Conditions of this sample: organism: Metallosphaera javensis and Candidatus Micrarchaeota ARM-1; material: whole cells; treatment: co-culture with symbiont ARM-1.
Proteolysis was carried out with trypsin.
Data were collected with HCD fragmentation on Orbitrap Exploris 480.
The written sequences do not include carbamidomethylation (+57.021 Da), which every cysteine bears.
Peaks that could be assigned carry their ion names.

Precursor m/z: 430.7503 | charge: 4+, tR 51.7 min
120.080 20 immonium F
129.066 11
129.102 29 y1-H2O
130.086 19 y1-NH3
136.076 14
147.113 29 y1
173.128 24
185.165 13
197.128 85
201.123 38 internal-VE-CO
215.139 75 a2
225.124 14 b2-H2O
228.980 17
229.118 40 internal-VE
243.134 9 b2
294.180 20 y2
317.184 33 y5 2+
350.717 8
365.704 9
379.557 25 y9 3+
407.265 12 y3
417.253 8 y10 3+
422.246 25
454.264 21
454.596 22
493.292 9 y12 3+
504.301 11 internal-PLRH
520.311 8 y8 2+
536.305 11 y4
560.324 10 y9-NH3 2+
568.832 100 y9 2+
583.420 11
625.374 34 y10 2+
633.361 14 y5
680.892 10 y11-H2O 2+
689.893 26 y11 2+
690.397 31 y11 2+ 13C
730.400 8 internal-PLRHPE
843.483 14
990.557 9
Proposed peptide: ELVELPLRHPELFK
Confidence: 99%
Chemical formula: C81H130N20O21
Calculated monoisotopic mass: 1718.9719 Da
Intensity explained: 69%
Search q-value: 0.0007